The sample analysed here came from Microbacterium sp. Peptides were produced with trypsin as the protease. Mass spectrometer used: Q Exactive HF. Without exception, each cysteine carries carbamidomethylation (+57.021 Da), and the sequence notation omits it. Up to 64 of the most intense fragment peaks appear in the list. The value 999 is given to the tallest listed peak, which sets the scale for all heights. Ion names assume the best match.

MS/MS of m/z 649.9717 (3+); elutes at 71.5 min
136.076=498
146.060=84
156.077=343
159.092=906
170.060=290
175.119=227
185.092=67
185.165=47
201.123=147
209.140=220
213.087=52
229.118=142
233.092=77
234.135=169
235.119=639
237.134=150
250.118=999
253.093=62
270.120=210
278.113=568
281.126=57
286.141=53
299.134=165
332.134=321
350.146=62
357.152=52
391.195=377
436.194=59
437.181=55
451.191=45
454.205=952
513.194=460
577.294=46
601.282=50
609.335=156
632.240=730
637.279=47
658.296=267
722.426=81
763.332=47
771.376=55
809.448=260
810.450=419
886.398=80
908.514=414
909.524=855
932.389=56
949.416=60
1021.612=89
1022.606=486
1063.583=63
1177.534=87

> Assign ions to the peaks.
y1 at 156.077; y2 at 270.120; y3 at 357.152; y4 at 454.205; y6 at 658.296; y7 at 771.376; y8 at 886.398; b5 at 637.279; b8 at 949.416; b10 at 1177.534; y2-NH3 at 253.093; y4-H2O at 436.194; y4-NH3 at 437.181; b8-NH3 at 932.389; internal PSN-H2O at 281.126; internal TPS at 286.141; internal PSN at 299.134; internal PDH at 350.146; internal PDHT at 451.191; imm W at 159.092

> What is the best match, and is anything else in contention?
* WPDHTPSQIDLGFPSNH (confidence 99%)
Probable co-eluting peptide: NYIVSIAYVTR [z=2] - y1 at 175.119; b2 at 278.113; b3 at 391.195; y5 at 609.335; y7 at 809.448; y9 at 1021.612